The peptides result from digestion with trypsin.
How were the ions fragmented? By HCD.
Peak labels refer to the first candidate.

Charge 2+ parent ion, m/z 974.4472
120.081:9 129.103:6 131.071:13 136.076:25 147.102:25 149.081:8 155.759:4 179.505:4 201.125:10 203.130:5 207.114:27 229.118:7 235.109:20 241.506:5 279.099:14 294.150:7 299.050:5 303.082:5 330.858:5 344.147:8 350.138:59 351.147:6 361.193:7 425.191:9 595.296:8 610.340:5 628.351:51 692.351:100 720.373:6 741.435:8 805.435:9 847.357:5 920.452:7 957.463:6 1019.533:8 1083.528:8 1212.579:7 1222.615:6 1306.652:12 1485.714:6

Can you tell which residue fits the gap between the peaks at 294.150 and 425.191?
The spacing of 131.041 matches methionine (M), whose residue mass is 131.040.

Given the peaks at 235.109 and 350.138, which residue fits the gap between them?
Observed difference: 115.029. Matching residue: aspartate (D). Residue mass: 115.027.

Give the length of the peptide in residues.
A total of 17 residues.

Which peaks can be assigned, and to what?
294.150 is y2 | 425.191 is y3 | 595.296 is y5 | 692.351 is y6 | 805.435 is y7 | 1083.528 is y9 | 1212.579 is y10 | 235.109 is b2 | 350.138 is b3 | 129.103 is y1-H2O | 361.193 is y3-CH4SO | 628.351 is y6-CH4SO | 741.435 is y7-CH4SO | 1019.533 is y9-CH4SO | 847.357 is b8-H2O | 207.114 is a2 | 201.125 is DL-CO internal | 229.118 is DL internal | 279.099 is YD internal | 344.147 is DLD internal | 136.076 is imm. Y

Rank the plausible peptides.
AYDLDGTEYDIPGLMM(+15.99)K (good); or AYDLDGTEYDIPGLM(+15.99)MK (speculative)
Same sequence; the site is what is uncertain.

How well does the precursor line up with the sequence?
theoretical_mz=974.4394; error=+8.0 ppm.

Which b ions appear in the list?
b2 and b3.

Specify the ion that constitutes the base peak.
m/z 692.351 is labelled y6, which refers to the last 6 residues (PGLMMK), charge 1+.